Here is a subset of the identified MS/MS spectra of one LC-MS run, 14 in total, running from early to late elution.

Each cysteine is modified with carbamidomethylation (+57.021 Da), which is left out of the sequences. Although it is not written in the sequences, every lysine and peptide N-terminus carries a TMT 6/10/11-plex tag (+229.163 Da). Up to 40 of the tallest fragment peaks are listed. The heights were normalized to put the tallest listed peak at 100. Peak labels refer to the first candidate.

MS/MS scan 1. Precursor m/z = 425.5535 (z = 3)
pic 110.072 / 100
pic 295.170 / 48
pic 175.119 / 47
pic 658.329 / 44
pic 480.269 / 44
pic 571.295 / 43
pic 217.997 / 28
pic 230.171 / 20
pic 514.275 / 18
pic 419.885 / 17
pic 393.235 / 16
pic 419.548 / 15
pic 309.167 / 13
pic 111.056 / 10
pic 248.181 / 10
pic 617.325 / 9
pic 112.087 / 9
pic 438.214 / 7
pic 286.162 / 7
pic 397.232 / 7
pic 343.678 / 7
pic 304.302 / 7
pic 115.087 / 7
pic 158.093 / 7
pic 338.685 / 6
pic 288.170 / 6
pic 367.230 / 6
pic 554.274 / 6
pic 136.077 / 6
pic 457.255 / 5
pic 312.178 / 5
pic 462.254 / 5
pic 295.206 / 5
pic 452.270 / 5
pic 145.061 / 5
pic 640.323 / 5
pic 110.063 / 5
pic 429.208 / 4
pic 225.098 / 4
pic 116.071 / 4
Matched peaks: 110.072 Imm-H; 112.087 Imm-R-NH3; 136.077 Imm-Y; 145.061 internal-SG; 158.093 y1-NH3; 175.119 y1; 225.098 internal-SH; 230.171 cleaved tag; 309.167 b3^2; 343.678 b4-H2O^2; 393.235 b1; 419.548 precursor-H2O^3; 419.885 precursor-NH3^3; 429.208 b7-H2O^2; 438.214 b7^2; 452.270 a2; 457.255 y4; 462.254 b2-H2O; 480.269 b2; 514.275 y5; 554.274 y6-NH3; 571.295 y6; 617.325 b3; 640.323 y7-H2O; 658.329 y7
Putative peptide: YSHSGGGPQR 99%
Precursor mass error: +1.6 ppm; Share of listed intensity explained: 74%; Organism: Rattus norvegicus; Precursor neutral mass: 1273.639 Da

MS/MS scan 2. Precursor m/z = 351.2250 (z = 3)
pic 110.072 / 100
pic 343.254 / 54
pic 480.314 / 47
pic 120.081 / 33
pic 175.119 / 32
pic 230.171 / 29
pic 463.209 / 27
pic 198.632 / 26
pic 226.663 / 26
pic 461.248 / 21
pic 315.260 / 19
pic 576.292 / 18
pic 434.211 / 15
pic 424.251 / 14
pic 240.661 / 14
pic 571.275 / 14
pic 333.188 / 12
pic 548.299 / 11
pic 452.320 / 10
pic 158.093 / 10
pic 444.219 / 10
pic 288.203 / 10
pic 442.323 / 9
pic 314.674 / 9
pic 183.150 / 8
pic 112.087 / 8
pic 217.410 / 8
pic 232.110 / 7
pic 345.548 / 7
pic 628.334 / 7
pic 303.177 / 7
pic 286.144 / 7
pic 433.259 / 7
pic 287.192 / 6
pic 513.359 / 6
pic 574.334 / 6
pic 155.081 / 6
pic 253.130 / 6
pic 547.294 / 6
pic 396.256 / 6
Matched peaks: 110.072 Imm-H; 112.087 Imm-R-NH3; 158.093 y1-NH3; 175.119 y1; 230.171 cleaved tag; 288.203 y2; 315.260 a1; 343.254 b1; 345.548 precursor-NH3^3; 442.323 b2; 513.359 b3
Putative peptide: IVANHIR 98%
Precursor mass error: +2.9 ppm; Share of listed intensity explained: 42%; Organism: Rattus norvegicus; Precursor neutral mass: 1050.653 Da

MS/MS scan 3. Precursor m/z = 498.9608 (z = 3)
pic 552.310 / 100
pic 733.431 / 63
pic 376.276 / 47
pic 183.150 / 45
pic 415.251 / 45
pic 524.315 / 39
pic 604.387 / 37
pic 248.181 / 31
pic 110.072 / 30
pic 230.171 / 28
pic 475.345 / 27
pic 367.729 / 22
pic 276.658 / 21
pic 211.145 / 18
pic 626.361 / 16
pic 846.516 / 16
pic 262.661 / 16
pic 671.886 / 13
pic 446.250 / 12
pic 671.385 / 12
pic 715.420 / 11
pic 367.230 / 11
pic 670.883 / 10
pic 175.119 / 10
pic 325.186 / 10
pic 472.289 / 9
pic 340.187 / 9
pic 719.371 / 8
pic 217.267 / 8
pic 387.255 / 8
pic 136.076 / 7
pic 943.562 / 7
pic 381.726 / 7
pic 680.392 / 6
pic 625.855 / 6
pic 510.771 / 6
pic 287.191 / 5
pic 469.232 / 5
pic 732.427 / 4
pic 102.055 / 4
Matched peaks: 102.055 Imm-E; 110.072 Imm-H; 183.150 internal-PL-CO; 211.145 internal-PL; 230.171 cleaved tag; 276.658 b3^2; 287.191 b1; 325.186 b4^2; 340.187 internal-PLE; 376.276 y1; 381.726 b5^2; 387.255 a2; 415.251 b2; 446.250 b6^2; 469.232 internal-PLEE; 472.289 y6^2; 475.345 y2; 510.771 b7^2; 524.315 a3; 552.310 b3; 604.387 y3; 715.420 y4-H2O; 733.431 y4; 846.516 y5; 943.562 y6
Putative peptide: GQHPLEEVK 99%
Precursor mass error: -0.1 ppm; Share of listed intensity explained: 77%; Organism: Rattus norvegicus; Precursor neutral mass: 1493.861 Da

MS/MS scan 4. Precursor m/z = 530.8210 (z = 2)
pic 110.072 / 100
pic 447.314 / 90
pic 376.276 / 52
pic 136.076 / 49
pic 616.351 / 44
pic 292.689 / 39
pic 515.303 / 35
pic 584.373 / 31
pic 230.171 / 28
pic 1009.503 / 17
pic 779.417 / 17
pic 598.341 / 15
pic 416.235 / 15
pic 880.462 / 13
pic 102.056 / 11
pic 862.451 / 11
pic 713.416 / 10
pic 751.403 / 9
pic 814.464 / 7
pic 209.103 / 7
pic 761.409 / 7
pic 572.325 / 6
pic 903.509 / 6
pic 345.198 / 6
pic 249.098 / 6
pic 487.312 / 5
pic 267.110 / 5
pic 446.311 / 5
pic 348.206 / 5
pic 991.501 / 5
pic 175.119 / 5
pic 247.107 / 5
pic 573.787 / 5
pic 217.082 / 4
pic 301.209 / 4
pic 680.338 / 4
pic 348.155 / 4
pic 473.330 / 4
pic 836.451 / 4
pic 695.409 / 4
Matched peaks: 175.119 y1; 230.171 cleaved tag; 301.209 b1
Putative peptide: AIINTSGR 90%
Precursor mass error: +3.3 ppm; Share of listed intensity explained: 5%; Organism: Rattus norvegicus; Precursor neutral mass: 1059.627 Da
Likely interfering peptide: DAVTYTEHAK (3+), giving 376.276 y1; 416.235 b2; 447.314 y2; 515.303 b3; 584.373 y3; 616.351 b4; 713.416 y4; 779.417 b5; 814.464 y5; 880.462 b6; 1009.503 b7

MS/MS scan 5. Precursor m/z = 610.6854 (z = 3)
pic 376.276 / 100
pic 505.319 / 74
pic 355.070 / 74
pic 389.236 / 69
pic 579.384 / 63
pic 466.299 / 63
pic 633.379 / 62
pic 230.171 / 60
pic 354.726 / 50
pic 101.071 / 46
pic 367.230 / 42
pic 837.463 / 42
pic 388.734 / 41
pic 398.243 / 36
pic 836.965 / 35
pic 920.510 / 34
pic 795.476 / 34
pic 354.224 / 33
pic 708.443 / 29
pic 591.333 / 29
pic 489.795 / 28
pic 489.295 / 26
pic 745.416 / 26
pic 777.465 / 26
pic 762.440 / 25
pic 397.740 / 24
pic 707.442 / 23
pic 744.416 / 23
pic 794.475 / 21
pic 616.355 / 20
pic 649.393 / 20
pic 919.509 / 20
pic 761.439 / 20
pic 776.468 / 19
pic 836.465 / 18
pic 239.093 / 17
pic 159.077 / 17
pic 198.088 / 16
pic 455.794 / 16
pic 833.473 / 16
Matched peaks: 101.071 Imm-Q; 230.171 cleaved tag; 376.276 y1; 591.333 b6^2; 649.393 y3
Putative peptide: KTSYQDCIK 90%
Precursor mass error: +1.0 ppm; Share of listed intensity explained: 18%; Precursor neutral mass: 1829.034 Da
Likely interfering peptide: HVIQSISAQQEK (3+), giving 466.299 b2; 505.319 y2; 579.384 b3; 633.379 y3; 707.442 b4; 761.439 y4; 794.475 b5; 919.509 y6

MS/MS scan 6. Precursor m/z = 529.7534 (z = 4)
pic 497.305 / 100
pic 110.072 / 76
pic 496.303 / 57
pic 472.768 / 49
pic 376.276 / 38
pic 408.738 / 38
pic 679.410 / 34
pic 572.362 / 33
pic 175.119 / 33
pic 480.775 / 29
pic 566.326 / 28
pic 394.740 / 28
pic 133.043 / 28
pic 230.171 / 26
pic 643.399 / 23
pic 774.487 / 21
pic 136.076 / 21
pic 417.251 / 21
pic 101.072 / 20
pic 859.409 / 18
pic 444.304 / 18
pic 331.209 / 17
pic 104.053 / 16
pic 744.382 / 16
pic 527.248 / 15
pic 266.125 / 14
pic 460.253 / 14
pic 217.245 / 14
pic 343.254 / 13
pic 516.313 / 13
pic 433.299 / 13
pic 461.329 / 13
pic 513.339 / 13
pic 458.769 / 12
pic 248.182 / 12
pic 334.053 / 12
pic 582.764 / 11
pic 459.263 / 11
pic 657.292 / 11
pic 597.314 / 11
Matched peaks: 101.072 Imm-Q; 104.053 Imm-M; 110.072 Imm-H; 133.043 Imm-C(cam); 175.119 y1; 230.171 cleaved tag; 331.209 y3; 343.254 b1; 444.304 b2; 460.253 y4; 527.248 y9^2; 572.362 b3; 582.764 y10-H2O^2; 597.314 y5; 643.399 b4; 657.292 y11^2; 744.382 y6; 859.409 y7
Putative peptide: LTQACMEGHDFHEGVR 99%
Precursor mass error: +0.8 ppm; Share of listed intensity explained: 40%; Organism: Rattus norvegicus; Precursor neutral mass: 2114.984 Da

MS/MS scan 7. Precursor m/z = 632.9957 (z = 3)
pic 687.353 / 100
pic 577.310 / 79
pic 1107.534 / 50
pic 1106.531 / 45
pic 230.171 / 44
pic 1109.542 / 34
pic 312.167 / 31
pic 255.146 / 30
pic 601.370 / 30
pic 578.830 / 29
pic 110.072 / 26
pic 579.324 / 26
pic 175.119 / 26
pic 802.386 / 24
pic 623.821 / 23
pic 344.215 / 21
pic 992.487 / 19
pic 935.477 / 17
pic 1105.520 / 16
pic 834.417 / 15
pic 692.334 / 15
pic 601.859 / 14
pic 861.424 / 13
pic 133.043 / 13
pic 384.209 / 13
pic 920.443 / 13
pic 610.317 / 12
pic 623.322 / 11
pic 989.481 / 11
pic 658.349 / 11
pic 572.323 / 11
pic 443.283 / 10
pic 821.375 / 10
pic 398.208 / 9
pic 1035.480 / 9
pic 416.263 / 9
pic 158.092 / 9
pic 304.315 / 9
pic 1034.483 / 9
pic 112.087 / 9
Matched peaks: 110.072 Imm-H; 112.087 Imm-R-NH3; 133.043 Imm-C(cam); 158.092 y1-NH3; 175.119 y1; 230.171 cleaved tag; 398.208 b4^2; 416.263 y4; 658.349 b3; 861.424 y8; 989.481 y9
Putative peptide: HQYHLQGCLDALGR 90%
Precursor mass error: +1.3 ppm; Share of listed intensity explained: 20%; Organism: Rattus norvegicus; Precursor neutral mass: 1895.965 Da
Likely interfering peptide: NVEDFTGPR (2+), giving 443.283 b2; 572.323 b3; 577.310 y5; 687.353 b4; 692.334 y6; 821.375 y7; 834.417 b5; 920.443 y8; 992.487 b7

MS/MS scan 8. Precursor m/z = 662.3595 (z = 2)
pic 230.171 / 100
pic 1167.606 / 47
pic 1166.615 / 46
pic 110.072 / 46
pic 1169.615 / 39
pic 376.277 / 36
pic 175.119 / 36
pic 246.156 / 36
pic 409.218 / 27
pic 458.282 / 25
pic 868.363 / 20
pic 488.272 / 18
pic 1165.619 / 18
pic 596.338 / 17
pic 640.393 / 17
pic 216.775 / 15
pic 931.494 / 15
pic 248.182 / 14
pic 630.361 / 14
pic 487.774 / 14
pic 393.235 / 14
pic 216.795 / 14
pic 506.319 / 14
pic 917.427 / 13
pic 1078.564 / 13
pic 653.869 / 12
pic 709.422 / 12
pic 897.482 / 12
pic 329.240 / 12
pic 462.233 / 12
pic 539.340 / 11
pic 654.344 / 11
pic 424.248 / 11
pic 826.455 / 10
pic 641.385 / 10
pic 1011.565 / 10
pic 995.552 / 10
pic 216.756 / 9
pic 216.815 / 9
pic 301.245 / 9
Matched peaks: 175.119 y1; 230.171 cleaved tag; 246.156 y2; 393.235 b1; 462.233 y4; 506.319 b2; 931.494 y8; 1078.564 b7
Putative peptide: YILNESEAR 99%
Precursor mass error: +0.9 ppm; Share of listed intensity explained: 29%; Organism: Rattus norvegicus; Precursor neutral mass: 1322.704 Da

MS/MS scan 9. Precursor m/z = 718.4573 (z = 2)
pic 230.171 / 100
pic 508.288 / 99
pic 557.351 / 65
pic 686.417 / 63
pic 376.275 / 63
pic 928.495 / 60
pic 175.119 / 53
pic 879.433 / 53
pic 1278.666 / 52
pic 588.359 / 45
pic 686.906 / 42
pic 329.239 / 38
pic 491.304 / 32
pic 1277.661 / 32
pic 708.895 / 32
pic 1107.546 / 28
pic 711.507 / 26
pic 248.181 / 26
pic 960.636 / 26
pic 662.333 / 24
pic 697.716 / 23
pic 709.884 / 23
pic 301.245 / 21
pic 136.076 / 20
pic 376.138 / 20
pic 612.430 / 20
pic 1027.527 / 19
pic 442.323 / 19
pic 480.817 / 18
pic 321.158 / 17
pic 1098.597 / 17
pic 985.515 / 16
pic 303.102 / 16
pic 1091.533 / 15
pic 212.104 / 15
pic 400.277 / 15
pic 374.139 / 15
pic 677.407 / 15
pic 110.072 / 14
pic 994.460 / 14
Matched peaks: 110.072 Imm-H; 230.171 cleaved tag; 376.275 y1; 400.277 b2; 491.304 y2; 588.359 y3; 612.430 b4; 711.507 b5
Putative peptide: AVLVVHPDK 95%; or VALVVHPDK 5%
These differ by one swap of neighbours.
Precursor mass error: +2.5 ppm; Share of listed intensity explained: 24%; Precursor neutral mass: 1434.900 Da

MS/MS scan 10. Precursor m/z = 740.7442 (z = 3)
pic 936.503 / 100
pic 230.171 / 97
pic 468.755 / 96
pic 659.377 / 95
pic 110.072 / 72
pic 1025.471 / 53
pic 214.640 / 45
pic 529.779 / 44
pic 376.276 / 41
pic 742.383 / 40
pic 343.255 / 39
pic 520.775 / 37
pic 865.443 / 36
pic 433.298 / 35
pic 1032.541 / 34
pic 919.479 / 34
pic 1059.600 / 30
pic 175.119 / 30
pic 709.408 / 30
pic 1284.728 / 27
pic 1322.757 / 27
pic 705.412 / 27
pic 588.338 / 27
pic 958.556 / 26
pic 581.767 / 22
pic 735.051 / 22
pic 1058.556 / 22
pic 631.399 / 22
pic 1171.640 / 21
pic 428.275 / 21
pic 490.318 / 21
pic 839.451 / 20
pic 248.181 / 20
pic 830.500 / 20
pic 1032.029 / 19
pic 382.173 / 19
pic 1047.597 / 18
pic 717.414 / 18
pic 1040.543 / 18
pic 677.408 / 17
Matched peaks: 175.119 y1; 214.640 y3^2; 230.171 cleaved tag; 428.275 y3; 468.755 y8^2; 588.338 b3; 659.377 b4; 839.451 y7; 919.479 y8-NH3; 936.503 y8; 1040.543 b8-H2O; 1058.556 b8; 1171.640 b9; 1284.728 b10
Putative peptide: MVQAPSQSLLPPAQDRPR 99%
Precursor mass error: +2.7 ppm; Share of listed intensity explained: 45%; Precursor neutral mass: 2219.211 Da
Likely interfering peptide: LWTSLQTHCCSQNK (3+), giving 376.276 y1; 490.318 y2; 705.412 y4; 717.414 b4; 830.500 b5; 865.443 y5; 958.556 b6; 1025.471 y6; 1059.600 b7

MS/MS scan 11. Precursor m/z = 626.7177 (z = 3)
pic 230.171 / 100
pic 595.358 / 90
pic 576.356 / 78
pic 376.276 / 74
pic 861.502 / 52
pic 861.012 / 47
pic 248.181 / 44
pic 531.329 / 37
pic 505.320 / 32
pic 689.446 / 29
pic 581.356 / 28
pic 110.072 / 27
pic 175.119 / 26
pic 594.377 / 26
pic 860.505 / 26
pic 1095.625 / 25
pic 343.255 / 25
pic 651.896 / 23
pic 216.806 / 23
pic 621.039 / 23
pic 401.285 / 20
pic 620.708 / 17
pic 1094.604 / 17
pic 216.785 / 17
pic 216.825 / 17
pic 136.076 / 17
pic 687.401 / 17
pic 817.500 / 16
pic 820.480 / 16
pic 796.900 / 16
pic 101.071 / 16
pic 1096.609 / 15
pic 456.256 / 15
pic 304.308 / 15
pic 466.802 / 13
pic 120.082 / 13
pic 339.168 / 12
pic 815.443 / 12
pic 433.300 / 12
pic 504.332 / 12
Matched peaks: 101.071 Imm-Q; 230.171 cleaved tag; 376.276 y1; 401.285 b3^2; 466.802 b4^2; 505.320 y2; 531.329 b5^2; 576.356 y3; 595.358 b6^2; 620.708 precursor-H2O^3; 621.039 precursor-NH3^3; 651.896 b7^2; 689.446 y4; 817.500 y5
Putative peptide: KLTMEQIAEK 99%
Precursor mass error: +2.6 ppm; Share of listed intensity explained: 50%; Precursor neutral mass: 1877.131 Da

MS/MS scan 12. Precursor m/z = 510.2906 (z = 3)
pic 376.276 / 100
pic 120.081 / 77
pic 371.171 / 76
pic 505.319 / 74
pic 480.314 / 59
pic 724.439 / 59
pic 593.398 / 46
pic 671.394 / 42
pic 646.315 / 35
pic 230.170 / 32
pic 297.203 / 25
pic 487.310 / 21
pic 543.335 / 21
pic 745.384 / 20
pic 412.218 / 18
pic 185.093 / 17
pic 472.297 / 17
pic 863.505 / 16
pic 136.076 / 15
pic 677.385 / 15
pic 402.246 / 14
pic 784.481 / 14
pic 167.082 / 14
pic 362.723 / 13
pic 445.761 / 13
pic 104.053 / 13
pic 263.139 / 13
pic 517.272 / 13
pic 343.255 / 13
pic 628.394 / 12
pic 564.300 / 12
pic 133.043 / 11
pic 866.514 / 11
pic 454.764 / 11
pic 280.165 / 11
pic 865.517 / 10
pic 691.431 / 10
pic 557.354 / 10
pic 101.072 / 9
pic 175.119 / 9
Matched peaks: 101.072 Imm-Q; 175.119 y1; 230.170 cleaved tag; 402.246 y3; 472.297 b2; 517.272 y4; 543.335 b3; 646.315 y5; 671.394 b4; 745.384 y6; 784.481 b5; 866.514 b6-NH3
Putative peptide: EIAQLVEDVQR 95%
Precursor mass error: +2.6 ppm; Share of listed intensity explained: 23%; Precursor neutral mass: 1527.850 Da

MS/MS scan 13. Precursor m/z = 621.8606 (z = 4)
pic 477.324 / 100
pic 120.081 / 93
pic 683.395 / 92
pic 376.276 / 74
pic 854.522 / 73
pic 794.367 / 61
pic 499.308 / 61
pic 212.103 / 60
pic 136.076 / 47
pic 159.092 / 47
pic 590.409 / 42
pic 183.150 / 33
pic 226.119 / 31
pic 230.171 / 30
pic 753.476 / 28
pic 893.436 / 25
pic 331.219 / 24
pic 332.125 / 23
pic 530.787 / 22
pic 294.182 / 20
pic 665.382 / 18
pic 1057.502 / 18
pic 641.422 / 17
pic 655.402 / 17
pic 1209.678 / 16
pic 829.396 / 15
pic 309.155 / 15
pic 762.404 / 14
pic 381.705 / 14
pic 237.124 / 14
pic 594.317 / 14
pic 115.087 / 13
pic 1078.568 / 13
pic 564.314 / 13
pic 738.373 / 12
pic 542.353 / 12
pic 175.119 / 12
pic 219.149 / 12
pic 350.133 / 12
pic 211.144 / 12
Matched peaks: 136.076 Imm-Y; 183.150 internal-IP-CO; 211.144 internal-IP; 212.103 internal-PN; 226.119 internal-PQ; 230.171 cleaved tag; 309.155 internal-PNP; 331.219 b1; 376.276 y1; 477.324 y2; 499.308 b3; 590.409 y3; 655.402 a5; 665.382 b5-H2O; 683.395 b5; 753.476 y4; 854.522 y5; 1078.568 b9-H2O; 1209.678 b10
Putative peptide: TPAPSPQTSIPNPITYLTK 99%
Precursor mass error: +3.7 ppm; Share of listed intensity explained: 62%; Organism: Rattus norvegicus; Precursor neutral mass: 2483.413 Da

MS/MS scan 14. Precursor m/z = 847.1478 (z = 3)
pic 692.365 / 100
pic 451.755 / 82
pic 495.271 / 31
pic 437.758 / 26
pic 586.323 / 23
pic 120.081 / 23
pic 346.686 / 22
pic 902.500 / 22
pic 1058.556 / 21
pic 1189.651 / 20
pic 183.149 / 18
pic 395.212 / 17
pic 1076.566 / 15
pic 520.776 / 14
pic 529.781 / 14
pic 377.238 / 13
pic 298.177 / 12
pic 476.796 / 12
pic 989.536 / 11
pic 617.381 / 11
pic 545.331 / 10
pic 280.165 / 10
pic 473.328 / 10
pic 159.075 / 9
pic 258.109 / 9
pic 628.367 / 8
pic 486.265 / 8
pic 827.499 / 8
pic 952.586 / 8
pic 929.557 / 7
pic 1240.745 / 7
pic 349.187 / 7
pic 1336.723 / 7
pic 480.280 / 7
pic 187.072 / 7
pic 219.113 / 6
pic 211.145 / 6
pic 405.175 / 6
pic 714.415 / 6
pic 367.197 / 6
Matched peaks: 120.081 Imm-F; 617.381 y5; 714.415 b4; 827.499 b5; 929.557 y8; 1240.745 y11
Putative peptide: WIQGLQETNPTLAQIPVVFR 90%
Precursor mass error: +2.1 ppm; Share of listed intensity explained: 9%; Precursor neutral mass: 2538.422 Da

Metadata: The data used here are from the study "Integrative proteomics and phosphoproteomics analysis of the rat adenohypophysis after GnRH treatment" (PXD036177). The sample was sourced from Rattus norvegicus. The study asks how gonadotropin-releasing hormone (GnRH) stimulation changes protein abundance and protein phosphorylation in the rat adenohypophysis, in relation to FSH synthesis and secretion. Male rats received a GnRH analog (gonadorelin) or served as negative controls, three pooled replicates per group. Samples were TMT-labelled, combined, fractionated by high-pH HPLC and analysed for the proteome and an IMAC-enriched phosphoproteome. Experimental condition: material: adenohypophysis; multiplexed conditions: negative control and GnRH (gonadorelin) treated. For digestion, trypsin was used. The instrument in this experiment was Q Exactive HF; ions were fragmented by HCD.